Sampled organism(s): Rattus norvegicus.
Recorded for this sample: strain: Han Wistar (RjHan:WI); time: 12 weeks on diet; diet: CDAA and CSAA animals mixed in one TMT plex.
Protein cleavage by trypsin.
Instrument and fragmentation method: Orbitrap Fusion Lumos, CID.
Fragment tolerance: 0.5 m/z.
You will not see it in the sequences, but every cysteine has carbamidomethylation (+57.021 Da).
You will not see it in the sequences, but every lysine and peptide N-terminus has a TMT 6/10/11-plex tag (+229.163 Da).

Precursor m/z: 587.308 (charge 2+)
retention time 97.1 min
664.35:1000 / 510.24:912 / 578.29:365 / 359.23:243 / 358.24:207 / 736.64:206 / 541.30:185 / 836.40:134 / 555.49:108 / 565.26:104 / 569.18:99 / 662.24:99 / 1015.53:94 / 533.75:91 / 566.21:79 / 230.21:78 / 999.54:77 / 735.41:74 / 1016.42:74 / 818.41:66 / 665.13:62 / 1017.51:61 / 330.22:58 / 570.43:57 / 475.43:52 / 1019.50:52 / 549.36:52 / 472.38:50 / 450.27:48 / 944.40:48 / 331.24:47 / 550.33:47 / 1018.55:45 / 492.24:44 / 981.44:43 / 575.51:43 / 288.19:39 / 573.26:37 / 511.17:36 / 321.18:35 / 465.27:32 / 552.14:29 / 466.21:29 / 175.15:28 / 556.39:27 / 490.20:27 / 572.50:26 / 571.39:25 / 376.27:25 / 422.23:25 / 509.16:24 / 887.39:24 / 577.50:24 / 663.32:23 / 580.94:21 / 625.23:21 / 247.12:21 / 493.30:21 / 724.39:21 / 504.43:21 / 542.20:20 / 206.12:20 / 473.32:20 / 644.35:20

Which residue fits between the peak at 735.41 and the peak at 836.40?
For a gap of 100.99, the match is threonine (T), with residue mass 101.05.

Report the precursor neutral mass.
Result 1172.601 Da; calc: (m/z − 1.00728) × 2.

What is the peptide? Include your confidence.
GYVDATYR [99%]

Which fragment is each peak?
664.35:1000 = b4 / 510.24:912 = y4 / 578.29:365 = prec-H2O(2+) / 359.23:243 = none / 358.24:207 = none / 736.64:206 = none / 541.30:185 = none / 836.40:134 = b6 / 555.49:108 = none / 565.26:104 = none / 569.18:99 = none / 662.24:99 = none / 1015.53:94 = none / 533.75:91 = none / 566.21:79 = none / 230.21:78 = none / 999.54:77 = b7 / 735.41:74 = b5 / 1016.42:74 = none / 818.41:66 = b6-H2O / 665.13:62 = none / 1017.51:61 = none / 330.22:58 = none / 570.43:57 = none / 475.43:52 = none / 1019.50:52 = none / 549.36:52 = b3 / 472.38:50 = none / 450.27:48 = b2 / 944.40:48 = none / 331.24:47 = none / 550.33:47 = none / 1018.55:45 = none / 492.24:44 = y4-H2O / 981.44:43 = b7-H2O / 575.51:43 = none / 288.19:39 = none / 573.26:37 = none / 511.17:36 = y4 13C / 321.18:35 = y2-NH3 / 465.27:32 = none / 552.14:29 = none / 466.21:29 = none / 175.15:28 = y1 / 556.39:27 = none / 490.20:27 = none / 572.50:26 = none / 571.39:25 = none / 376.27:25 = none / 422.23:25 = none / 509.16:24 = none / 887.39:24 = y7 / 577.50:24 = none / 663.32:23 = none / 580.94:21 = none / 625.23:21 = y5 / 247.12:21 = none / 493.30:21 = none / 724.39:21 = y6 / 504.43:21 = none / 542.20:20 = none / 206.12:20 = none / 473.32:20 = none / 644.35:20 = none